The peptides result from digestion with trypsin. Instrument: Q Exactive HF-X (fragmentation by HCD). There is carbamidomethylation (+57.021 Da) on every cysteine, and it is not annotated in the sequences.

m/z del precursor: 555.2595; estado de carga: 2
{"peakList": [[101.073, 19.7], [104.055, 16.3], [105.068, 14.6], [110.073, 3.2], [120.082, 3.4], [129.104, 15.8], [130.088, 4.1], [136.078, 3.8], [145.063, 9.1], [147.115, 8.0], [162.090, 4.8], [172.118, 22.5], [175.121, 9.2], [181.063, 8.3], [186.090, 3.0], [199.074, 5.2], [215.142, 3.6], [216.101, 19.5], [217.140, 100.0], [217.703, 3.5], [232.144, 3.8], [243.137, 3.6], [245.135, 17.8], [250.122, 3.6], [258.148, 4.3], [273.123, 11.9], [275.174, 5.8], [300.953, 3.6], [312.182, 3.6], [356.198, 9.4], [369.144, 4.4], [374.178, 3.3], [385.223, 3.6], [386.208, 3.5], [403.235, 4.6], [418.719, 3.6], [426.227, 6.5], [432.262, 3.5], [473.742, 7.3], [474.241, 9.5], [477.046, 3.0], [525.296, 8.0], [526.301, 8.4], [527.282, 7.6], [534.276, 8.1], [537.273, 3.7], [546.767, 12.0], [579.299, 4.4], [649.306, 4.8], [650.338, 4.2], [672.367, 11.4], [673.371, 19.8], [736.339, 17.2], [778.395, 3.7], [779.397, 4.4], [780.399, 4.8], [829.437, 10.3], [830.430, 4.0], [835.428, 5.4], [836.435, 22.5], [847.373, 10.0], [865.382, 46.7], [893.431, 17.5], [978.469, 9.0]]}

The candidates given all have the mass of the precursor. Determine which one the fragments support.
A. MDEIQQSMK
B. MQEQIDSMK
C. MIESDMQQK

Candidate C: MIESDMQQK. Series b and y, matched ions: 2 for A, 2 for B and 10 for C.

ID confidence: 99%
Annotated peaks: 147.12 y1; 275.17 y2; 403.24 y3; 534.28 y4; 649.31 y5; 736.34 y6; 865.38 y7; 978.47 y8; 245.14 b2; 374.18 b3; 129.10 y1-H2O; 130.09 y1-NH3; 258.15 y2-NH3; 385.22 y3-H2O; 386.21 y3-NH3; 847.37 y7-H2O; 217.14 a2; 215.14 internal IE-CO; 243.14 internal IE; 101.07 immonium Q; 104.06 immonium M
Probably co-isolated: SGQYFVNHR [z=2] - 145.06 b2; 175.12 y1; 273.12 b3; 312.18 y2; 426.23 y3; 525.30 y4; 672.37 y5; 835.43 y6